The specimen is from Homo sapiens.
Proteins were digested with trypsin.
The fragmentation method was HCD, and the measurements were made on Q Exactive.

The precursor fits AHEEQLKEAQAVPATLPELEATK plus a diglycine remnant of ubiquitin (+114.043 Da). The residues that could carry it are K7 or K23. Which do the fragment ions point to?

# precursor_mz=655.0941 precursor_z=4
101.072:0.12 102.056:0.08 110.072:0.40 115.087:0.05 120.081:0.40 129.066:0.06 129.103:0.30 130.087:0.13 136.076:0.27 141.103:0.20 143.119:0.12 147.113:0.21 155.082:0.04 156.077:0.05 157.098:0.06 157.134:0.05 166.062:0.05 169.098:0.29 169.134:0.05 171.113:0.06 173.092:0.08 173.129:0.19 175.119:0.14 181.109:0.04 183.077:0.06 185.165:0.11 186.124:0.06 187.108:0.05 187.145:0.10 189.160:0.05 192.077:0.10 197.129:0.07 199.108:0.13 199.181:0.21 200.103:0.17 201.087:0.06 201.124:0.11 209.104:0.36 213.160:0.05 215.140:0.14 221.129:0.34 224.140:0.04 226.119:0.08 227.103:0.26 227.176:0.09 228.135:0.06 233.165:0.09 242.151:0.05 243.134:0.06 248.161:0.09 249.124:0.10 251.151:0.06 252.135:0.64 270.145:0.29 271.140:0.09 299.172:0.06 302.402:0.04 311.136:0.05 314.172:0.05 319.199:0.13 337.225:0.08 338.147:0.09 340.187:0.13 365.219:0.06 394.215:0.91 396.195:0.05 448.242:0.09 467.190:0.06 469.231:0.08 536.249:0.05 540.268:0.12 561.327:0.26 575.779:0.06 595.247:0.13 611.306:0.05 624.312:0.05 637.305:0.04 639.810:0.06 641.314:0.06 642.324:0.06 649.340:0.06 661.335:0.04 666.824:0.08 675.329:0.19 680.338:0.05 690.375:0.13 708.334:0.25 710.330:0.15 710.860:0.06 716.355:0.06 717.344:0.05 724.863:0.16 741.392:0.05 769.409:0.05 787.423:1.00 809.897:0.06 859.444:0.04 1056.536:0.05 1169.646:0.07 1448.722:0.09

The modified residue is K7: AHEEQLK[GG]EAQAVPATLPELEATK. Modification at K7 explains y7++ at 394.215, y5 at 561.327 and y7 at 787.423; modification at K23 does not.

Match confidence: almost certain, 99%
Labelled peaks: 147.113 (y1), 248.161 (y2), 319.199 (y3), 448.242 (y4), 561.327 (y5), 690.375 (y6), 787.423 (y7), 394.215 (y7++), 1169.646 (y11), 209.104 (b2), 338.147 (b3), 467.190 (b4), 595.247 (b5), 708.334 (b6), 575.779 (b9++), 639.810 (b10++), 675.329 (b11++), 1448.722 (b12), 724.863 (b12++), 129.103 (y1-H2O), 130.087 (y1-NH3), 769.409 (y7-H2O), 716.355 (b12-NH3++), 181.109 (a2), 680.338 (a6), 141.103 (int(PA-CO)), 143.119 (int(AV-CO)), 155.082 (int(AT-H2O)), 169.098 (int(PA)), 169.134 (int(VP-CO)), 171.113 (int(AV)), 173.092 (int(AT)), 183.077 (int(EA-H2O)), 187.145 (int(TL-CO)), 197.129 (int(VP)), 199.108 (int(PE-CO)), 200.103 (int(AQ)), 201.087 (int(EA)), 215.140 (int(TL)), 227.103 (int(PE)), 242.151 (int(QL)), 243.134 (int(EL)), 252.135 (int(PAT-H2O)), 270.145 (int(PAT)), 271.140 (int(AQA)), 299.172 (int(QAV)), 314.172 (int(LEA)), 340.187 (int(LPE)), 469.231 (int(PELE)), 540.268 (int(PELEA)), 641.314 (int(PELEAT)), 101.072 (imm(Q)), 102.056 (imm(E)), 110.072 (imm(H))